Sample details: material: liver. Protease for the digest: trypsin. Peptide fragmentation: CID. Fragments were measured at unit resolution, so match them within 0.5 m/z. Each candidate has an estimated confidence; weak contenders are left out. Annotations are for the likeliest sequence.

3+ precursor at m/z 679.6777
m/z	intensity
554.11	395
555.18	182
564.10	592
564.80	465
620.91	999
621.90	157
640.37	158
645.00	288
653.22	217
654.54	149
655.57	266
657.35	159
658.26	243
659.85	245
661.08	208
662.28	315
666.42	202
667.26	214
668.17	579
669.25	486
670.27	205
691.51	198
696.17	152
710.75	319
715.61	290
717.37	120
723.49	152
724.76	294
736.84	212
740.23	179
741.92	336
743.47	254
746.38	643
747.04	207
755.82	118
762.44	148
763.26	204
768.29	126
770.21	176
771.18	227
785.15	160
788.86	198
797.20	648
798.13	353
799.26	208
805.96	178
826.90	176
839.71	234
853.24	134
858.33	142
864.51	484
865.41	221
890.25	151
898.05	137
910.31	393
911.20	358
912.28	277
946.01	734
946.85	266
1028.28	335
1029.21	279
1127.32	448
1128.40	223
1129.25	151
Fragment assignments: [(554.11, "y_4"), (668.17, "y_5"), (797.20, "y_6"), (910.31, "y_7"), (839.71, "y_14 2+"), (770.21, "b_7"), (1028.28, "b_9"), (1127.32, "b_10"), (564.10, "b_10 2+"), (620.91, "b_11 2+"), (864.51, "b_15 2+"), (946.01, "b_16 2+"), (555.18, "y_4 13C"), (798.13, "y_6 13C"), (1029.21, "b_9 13C"), (1128.40, "b_10 13C")]
Sequence: (+57.02)-SDVLNALEEVIENPFYK, 55% / SD(+57.02)VLNALEEVIENPFYK, 15% / something else, 30%
The site of the modification is ambiguous.
Precursor neutral mass: 2036.011 Da